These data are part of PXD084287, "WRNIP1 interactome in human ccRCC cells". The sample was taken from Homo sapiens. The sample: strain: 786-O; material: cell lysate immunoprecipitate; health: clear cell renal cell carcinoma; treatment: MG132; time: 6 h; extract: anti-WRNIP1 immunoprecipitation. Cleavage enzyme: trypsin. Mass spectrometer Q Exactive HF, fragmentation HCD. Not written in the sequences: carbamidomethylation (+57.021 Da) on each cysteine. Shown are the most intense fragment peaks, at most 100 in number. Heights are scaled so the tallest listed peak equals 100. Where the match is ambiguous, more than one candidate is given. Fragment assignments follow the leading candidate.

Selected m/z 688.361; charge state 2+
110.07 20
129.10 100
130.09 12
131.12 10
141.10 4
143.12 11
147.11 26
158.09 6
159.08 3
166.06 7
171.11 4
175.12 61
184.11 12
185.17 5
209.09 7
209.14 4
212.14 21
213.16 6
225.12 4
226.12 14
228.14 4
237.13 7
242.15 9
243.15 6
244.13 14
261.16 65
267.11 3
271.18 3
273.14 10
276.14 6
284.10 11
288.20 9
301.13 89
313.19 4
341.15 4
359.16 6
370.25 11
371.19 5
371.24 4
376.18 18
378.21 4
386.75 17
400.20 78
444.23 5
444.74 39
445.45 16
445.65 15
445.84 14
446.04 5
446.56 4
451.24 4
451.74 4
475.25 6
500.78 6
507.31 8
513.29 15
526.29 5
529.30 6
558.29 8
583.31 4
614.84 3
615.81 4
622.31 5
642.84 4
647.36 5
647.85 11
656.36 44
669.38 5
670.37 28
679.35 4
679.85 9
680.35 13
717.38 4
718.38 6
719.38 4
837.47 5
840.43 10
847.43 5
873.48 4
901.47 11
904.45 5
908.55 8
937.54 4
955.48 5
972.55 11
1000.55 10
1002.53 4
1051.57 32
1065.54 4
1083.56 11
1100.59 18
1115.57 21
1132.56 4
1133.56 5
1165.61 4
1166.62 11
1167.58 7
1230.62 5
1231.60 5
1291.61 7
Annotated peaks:
- y1 +K, 147.11
- y2 +N, 261.16
- y3 +D, 376.18
- y4 +V, 475.25
- y8, 847.43
- y10 +PR, 1100.59
- y11++ +K, 614.84
- b2 +M(ox)K, 276.14
- b4 +PR, 529.30
- b8, 901.47
- b8++, 451.24
- b9 +V, 1000.55
- b9++, 500.78
- b10 +D, 1115.57
- b10++, 558.29
- y1-H2O, 129.10
- y1-NH3, 130.09
- y2-NH3, 244.13
- y3-NH3, 359.16
- y10-NH3, 1083.56
- b2-CH4SO, 212.14
- b6-NH3, 680.35
- b10-CH4SO, 1051.57
- a8, 873.48
- a9, 972.55
- precursor-CH4SO++, 656.36
- precursor-NH3++, 679.85
- PAG internal, 226.12
- b8++ iso1, 451.74
Possible peptides:
- M(ox)KPRPAGFVDNK 99%
Elemental formula: C60H98N18O17S; Calculated monoisotopic mass: 1374.7078 Da; Taxon: Homo sapiens; Precursor neutral mass: 1374.707 Da; Order not fixed by the main ion series: P3-R4, P5-F8